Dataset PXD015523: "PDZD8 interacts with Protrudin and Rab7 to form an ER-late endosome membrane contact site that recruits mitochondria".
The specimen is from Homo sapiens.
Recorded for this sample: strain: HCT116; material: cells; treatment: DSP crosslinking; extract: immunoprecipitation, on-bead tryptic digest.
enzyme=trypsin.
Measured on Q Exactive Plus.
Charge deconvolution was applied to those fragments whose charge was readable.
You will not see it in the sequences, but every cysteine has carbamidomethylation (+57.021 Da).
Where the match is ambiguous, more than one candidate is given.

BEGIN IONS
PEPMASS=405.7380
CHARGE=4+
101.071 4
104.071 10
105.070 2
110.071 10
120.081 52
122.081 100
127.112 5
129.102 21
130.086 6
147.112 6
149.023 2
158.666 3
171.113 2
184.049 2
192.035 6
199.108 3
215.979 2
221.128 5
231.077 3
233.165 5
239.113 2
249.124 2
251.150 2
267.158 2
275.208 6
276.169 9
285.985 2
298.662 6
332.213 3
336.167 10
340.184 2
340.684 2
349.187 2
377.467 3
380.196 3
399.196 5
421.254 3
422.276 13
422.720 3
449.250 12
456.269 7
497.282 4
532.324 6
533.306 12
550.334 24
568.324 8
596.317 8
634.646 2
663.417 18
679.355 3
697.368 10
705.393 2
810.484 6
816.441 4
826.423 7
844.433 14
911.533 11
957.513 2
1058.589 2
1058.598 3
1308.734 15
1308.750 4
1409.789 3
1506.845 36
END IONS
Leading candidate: IPTHLFTFIQFKK
Reliability: firm
Elemental formula: C81H122N18O17
Bonds covered: 12 of 12
Protein match: RNA-binding protein RO60 (RO60, P10155)
Residues: 121-133
Taxon: Homo sapiens
Order taken from the database: none
Fragment assignments: imm. Q 101.071, imm. H 110.071, imm. F 120.081, y1-H2O 129.102, y1-NH3 130.086, y1 147.112, internal PT-CO 171.113, internal PT 199.108, internal FT-CO 221.128, internal TH 239.113, internal FT 249.124, internal HL 251.150, y4-NH3²⁺ 267.158, y2 275.208, internal FK 276.169, y5²⁺ 332.213, internal PTH 336.167, y12⁴⁺ 377.467, a4 421.254, y3 422.276, b4 449.250, y7²⁺ 456.269, y4-H2O 532.324, y4-NH3 533.306, y4 550.334, internal PTHLF 596.317, y5 663.417, internal PTHLFT 697.368, y11²⁺ 705.393, y6 810.484, y7 911.533, b8 957.513, y8 1058.598, y10 1308.750, y11 1409.789, y12 1506.845